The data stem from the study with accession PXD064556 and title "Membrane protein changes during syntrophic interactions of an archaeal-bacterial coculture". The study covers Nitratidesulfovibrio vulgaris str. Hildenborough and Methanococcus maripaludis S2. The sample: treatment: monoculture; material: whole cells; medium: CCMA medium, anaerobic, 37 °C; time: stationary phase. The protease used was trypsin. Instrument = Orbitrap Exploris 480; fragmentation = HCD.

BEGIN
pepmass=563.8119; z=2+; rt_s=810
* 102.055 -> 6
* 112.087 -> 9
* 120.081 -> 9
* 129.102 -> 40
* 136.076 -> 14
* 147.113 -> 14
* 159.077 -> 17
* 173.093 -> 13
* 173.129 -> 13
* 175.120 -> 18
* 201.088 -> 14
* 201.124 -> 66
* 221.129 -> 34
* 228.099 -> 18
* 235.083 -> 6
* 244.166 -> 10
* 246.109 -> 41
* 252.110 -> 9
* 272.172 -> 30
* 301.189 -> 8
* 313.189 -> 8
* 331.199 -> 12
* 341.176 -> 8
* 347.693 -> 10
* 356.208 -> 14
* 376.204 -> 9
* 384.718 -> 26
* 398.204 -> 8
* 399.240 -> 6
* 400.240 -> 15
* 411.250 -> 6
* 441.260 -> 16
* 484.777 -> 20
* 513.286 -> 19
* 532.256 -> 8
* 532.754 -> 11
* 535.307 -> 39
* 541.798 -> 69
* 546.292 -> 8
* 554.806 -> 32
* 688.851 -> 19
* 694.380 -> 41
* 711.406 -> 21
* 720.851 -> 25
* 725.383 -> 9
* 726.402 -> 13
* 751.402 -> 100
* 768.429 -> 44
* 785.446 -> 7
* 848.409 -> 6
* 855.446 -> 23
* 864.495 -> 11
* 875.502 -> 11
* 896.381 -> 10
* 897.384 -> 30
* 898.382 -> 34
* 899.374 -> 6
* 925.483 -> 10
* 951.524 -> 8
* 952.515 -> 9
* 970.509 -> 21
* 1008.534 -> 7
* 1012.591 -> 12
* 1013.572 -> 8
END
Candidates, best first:
1) TGSIGPWRPR (confidence 0.99)
Theoretical neutral mass: 1125.6043 Da; Matched intensity: 51%; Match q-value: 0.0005; From protein: Large ribosomal subunit protein uL3 (rpl3, Q6LX10); Species: Methanococcus maripaludis; Neutral mass: 1125.609 Da; Specificity: one end was not made by the enzyme; Order not shown by the fragments: P6-R8
Annotated peaks: 175.120 -> y1, 272.172 -> y2, 711.406 -> y5, 356.208 -> y5²⁺, 768.429 -> y6, 384.718 -> y6²⁺, 441.260 -> y7²⁺, 484.777 -> y8²⁺, 513.286 -> y9²⁺, 159.077 -> b2, 246.109 -> b3, 855.446 -> b8, 411.250 -> y3-NH3, 694.380 -> y5-NH3, 347.693 -> y5-NH3²⁺, 751.402 -> y6-NH3, 376.204 -> y6-NH3²⁺, 951.524 -> y8-NH3, 1008.534 -> y9-NH3, 228.099 -> b3-H2O, 398.204 -> b5-H2O, 554.806 -> precursor-H2O²⁺, 173.129 -> int. SI-CO, 201.124 -> int. SI, 112.087 -> imm R-NH3